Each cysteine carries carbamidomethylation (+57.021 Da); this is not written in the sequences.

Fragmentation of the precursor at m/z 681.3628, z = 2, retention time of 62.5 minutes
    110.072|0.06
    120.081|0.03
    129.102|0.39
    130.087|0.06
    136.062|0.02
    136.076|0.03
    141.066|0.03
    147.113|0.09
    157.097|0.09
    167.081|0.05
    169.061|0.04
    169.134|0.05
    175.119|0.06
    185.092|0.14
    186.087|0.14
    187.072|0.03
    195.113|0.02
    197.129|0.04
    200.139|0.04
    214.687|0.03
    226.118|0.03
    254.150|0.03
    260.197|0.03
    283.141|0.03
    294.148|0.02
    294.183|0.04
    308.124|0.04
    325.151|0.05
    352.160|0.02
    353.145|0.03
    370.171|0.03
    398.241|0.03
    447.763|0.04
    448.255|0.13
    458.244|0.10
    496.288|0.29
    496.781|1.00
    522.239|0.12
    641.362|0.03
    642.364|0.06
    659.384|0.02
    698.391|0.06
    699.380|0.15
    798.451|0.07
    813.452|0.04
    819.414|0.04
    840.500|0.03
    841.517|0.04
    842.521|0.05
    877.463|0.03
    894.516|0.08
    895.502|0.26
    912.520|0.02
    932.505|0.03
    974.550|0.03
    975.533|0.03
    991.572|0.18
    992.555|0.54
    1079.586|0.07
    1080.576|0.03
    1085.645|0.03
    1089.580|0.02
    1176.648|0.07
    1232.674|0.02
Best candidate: ANPSPPVGPALGQ(+0.98)R
Confidence in the match: 95%
Chemical formula: C59H96N18O19; Calculated mass: 1360.7099 Da; Matched intensity: 66%; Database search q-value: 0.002; Source protein: Large ribosomal subunit protein uL11 (rplK, A0AAI8QGS6); Position in protein: 18-31; Taxon: Helicobacter cinaedi; Precursor neutral mass: 1360.711 Da; Residues the ladder does not order: A1-N2, P9-Q13
Fragment annotation:
y1 +R	175.119
y6	642.364
y7 +G	699.380
y8 +V	798.451
y9 +P	895.502
y9++	448.255
y10 +P	992.555
y10++	496.781
y11 +S	1079.586
y12 +P	1176.648
b2 +AN	186.087
b3 +P	283.141
b4 +S	370.171
y10-NH3	975.533
b2-NH3	169.061
b4-H2O	352.160
b4-NH3	353.145
internal VG-CO	129.102
internal VG	157.097
internal PS-H2O	167.081
internal PV-CO	169.134
internal PS	185.092
internal GQ(+0.98)	187.072
internal PP	195.113
internal PV	197.129
internal GPA	226.118
internal PVG	254.150
internal PPV	294.183

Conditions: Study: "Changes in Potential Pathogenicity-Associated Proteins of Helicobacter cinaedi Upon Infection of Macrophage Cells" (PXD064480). The sample was obtained from Helicobacter cinaedi CCUG 18818 = ATCC BAA-847. Experimental condition: strain: ATCC BAA-847. Proteins were digested with trypsin. Instrument of acquisition: Q Exactive HF.